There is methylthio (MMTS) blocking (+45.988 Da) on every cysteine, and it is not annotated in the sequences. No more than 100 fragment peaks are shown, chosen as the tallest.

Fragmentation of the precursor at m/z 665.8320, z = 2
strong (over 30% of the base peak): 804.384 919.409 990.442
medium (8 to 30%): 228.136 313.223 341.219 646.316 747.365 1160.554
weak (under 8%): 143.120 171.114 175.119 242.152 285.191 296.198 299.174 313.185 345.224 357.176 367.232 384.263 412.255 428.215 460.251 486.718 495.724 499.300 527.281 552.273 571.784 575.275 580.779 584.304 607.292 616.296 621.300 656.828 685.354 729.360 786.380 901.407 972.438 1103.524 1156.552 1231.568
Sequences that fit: {"VAGLADGTADDAVR": "99%"}
Modifications: none | Molecular formula: C54H91N17O22 | Calculated monoisotopic mass: 1329.6525 Da | Precursor error: -2.3 ppm | Explained intensity: 97% | Backbone bonds with an ion: 12 of 13 | Protein: RNA-binding protein, putative (30M24.225, Q586R7) | Location: 8-21 | Residues whose order the peaks leave open: A12-V13
Matched peaks:
ion	m/z
a2	143.120
b2	171.114
y1	175.119
b3	228.136
internal AGL	242.152
internal AGLA	313.185
a4	313.223
b4	341.219
y3	345.224
internal GLAD	357.176
a5	384.263
b5	412.255
y4	460.251
y10-H2O^2	486.718
y10^2	495.724
b6	527.281
y11^2	552.273
y12-H2O^2	571.784
y5	575.275
y12^2	580.779
b7	584.304
y13-H2O^2	607.292
y13^2	616.296
y6	646.316
prec-H2O^2	656.828
b8	685.354
y7-H2O	729.360
y7	747.365
y8-H2O	786.380
y8	804.384
y9-H2O	901.407
y9	919.409
y10-H2O	972.438
y10	990.442
y11	1103.524
b13	1156.552
y12	1160.554

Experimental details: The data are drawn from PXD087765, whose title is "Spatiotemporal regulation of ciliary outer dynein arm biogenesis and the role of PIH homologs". The sample was sourced from Trypanosoma brucei. Sample conditions: genotype: PIH1D1 RNAi knockdown. The proteins underwent trypsin digestion. The instrument was TripleTOF 5600.